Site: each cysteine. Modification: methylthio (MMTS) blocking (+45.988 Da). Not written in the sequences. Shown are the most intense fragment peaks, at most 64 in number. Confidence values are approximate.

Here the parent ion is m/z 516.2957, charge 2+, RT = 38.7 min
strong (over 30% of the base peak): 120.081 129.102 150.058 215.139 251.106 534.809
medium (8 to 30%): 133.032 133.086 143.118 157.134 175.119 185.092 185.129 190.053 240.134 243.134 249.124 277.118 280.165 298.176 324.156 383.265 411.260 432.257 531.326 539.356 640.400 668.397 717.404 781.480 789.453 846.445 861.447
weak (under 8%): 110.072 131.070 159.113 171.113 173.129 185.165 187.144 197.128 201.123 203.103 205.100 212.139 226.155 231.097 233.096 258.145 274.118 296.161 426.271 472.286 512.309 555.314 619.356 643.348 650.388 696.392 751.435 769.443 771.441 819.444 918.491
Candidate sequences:
1. IEKPSLLTM: 0.99
PTMs: none | Chemical formula: C46H82N10O14S | Backbone bonds with an ion: 6 of 8 | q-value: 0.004 | Precursor neutral mass: 1030.577 Da | Residues whose order the peaks leave open: K3-S5
Peak labels:
150.058  y1
251.106  y2
789.453  y7
918.491  y8
243.134  b2
555.314  b5
668.397  b6
781.480  b7
233.096  y2-H2O
643.348  y6-H2O
771.441  y7-H2O
650.388  b6-H2O
215.139  a2
640.400  a6
280.165  int(PSL-H2O)
298.176  int(PSL)
411.260  int(PSLL)
426.271  int(KPSL)
512.309  int(PSLLT)

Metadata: Species listed for the study: Caenorhabditis elegans and Homo sapiens. Conditions of this sample: strain: HEK293; material: cells; genotype: HA::AdipoR2 stable expression; extract: anti-HA immunoprecipitate; method: Q Exactive HF, HCD. Peptides were generated by digestion with trypsin. Fragmented using HCD.